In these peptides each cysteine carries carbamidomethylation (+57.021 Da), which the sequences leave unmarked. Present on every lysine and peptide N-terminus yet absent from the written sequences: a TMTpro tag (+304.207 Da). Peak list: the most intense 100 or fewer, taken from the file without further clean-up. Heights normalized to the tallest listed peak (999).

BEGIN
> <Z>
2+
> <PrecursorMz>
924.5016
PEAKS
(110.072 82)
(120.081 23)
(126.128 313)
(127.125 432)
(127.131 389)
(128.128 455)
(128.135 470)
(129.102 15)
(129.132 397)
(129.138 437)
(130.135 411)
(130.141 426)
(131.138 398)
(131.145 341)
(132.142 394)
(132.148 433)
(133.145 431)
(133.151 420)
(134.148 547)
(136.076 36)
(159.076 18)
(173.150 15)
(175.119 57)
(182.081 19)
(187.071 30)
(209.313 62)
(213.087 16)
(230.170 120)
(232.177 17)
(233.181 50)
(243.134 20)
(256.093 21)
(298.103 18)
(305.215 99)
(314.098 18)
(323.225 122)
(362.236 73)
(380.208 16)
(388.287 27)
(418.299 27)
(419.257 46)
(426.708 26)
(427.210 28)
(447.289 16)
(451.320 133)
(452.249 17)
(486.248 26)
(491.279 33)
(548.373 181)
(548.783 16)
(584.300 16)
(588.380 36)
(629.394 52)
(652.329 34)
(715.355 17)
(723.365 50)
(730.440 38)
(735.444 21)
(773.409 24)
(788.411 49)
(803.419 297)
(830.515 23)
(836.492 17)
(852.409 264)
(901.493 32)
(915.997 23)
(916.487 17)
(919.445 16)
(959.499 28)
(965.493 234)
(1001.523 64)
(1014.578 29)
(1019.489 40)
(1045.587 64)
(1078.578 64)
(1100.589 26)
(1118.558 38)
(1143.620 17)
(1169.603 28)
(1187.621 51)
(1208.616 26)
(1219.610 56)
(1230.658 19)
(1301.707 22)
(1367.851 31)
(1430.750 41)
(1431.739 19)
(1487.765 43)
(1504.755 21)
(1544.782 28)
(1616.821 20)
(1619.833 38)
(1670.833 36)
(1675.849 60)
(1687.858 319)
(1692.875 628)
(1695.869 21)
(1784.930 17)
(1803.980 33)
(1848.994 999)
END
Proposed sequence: GGPLTVTDANLCLGR
Confidence in the match: 90%
Other contenders: nothing close
Mods: only the fixed ones; Calculated mass: 1846.9896 Da; Bonds covered: 8 of 14; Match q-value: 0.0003; Protein: 5-oxoprolinase (OPLAH, A0A9F2REM7); Residues: 332-346; Order not shown by the fragments: P3-L4, T7-D8, A9-N10, L11-G14
Annotation:
y1	175.119
y7	803.419
y9	1019.489
y10	1118.558
y11	1219.610
b1	362.236
b2	419.257
b4	629.394
b5	730.440
b8	1045.587
b10	1230.658
y6-17	715.355
precursor-17(2+)	915.997
tag ion	305.215
reporter ion	126.128
reporter ion	127.125
reporter ion	127.131
reporter ion	128.128
reporter ion	128.135
reporter ion	129.132
reporter ion	129.138
reporter ion	130.135
reporter ion	130.141
reporter ion	131.138
reporter ion	131.145
reporter ion	132.142
reporter ion	132.148
reporter ion	133.145
reporter ion	133.151
reporter ion	134.148

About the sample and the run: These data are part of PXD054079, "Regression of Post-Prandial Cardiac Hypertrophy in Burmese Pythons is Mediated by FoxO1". Taxon: Python bivittatus. Recorded for this sample: material: heart ventricle tissue; mixed: pooled feeding timepoints (TMT multiplex). Digestion enzyme: trypsin. Spectrometer: Q Exactive HF-X. Processing: isotope clusters collapsed and converted to charge 1; other peaks left as measured.